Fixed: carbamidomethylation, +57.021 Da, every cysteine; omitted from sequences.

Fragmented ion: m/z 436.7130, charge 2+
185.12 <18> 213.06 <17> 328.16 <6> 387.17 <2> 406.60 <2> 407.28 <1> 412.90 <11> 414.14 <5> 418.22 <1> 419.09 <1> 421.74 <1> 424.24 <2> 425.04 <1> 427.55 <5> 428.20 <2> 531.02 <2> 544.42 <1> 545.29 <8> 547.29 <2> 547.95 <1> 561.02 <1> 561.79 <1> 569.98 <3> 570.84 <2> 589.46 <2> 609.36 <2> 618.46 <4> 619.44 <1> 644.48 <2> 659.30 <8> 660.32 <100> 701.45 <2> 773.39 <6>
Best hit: VLDMNDR(+10.01)
Match probability: 99%
Modified residues: a heavy SILAC label on R7
Theoretical neutral mass: 871.4097 Da
Error: +2.0 ppm
Intensity explained: 73%
Backbone bonds with an ion: 3 of 6
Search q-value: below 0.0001
Protein: Formate--tetrahydrofolate ligase (fhs, A6QHR5)
Location: 166-172
Species: Staphylococcus aureus
Precursor neutral mass: 871.411 Da
Order taken from the database: M4-R7
Fragment assignments: {"185.12": "y(1)+ or a(2)+", "213.06": "b(2)+", "328.16": "b(3)+", "387.17": "y(6)++", "427.55": "parent-H2O++", "545.29": "y(4)+", "660.32": "y(5)+", "773.39": "y(6)+"}

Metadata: Organism: Staphylococcus aureus subsp. aureus str. Newman. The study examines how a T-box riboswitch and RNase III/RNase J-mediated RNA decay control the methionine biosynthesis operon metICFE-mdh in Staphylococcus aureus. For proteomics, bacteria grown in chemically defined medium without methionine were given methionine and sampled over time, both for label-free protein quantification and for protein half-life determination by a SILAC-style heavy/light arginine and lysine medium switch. Proteolysis: trypsin. Fragmentation was done with CID. Fragments were measured at unit resolution, so match them within 0.5 m/z.